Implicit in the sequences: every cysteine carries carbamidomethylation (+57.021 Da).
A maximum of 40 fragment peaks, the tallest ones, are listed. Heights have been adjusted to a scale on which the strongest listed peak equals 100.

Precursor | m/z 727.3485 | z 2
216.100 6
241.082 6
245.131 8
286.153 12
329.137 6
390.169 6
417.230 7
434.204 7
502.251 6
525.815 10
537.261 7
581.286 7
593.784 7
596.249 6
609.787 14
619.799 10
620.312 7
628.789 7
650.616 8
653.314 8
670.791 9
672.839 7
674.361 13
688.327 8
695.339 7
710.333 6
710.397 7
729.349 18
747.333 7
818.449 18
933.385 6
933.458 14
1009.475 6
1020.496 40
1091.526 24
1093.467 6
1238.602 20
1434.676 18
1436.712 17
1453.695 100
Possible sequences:
  SQFASDLDDATRK (confidence 90%)
Modifications: none | Error: -1.4 ppm | Explained intensity: 50% | Cleavages seen: 5 of 12 | Species: Escherichia coli | Order not fixed by the main ion series: S1-Q2, L7-K13
Peak identities:
818.449: y7
933.458: y8
1020.496: y9
1091.526: y10
1238.602: y11
619.799: y11^2+
216.100: b2
434.204: b4
688.327: y6-NH3
537.261: y10-H2O^2+
1453.695: p

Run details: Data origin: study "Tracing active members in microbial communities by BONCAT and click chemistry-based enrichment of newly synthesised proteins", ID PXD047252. The study covers Saccharomyces cerevisiae and Escherichia coli str. K-12 substr. W3110. Conditions of this sample: extract: newly synthesised protein eluate (amino acid-blocked streptavidin beads). Digestion of the proteins employed trypsin. The instrument used was Bruker Daltonics timsTOF series.